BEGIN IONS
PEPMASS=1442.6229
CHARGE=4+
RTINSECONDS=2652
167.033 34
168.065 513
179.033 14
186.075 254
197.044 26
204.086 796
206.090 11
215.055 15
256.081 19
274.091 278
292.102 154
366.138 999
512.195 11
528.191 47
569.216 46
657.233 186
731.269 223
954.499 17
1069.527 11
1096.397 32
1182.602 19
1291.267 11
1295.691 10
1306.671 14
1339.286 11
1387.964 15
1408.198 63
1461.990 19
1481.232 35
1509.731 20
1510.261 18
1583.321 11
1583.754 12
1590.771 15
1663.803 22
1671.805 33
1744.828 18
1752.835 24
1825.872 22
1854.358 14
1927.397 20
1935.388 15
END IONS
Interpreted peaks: no assignments
Proposed peptide: no peptide assigned

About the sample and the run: The protease used was trypsin. MS2 fragmentation method: HCD.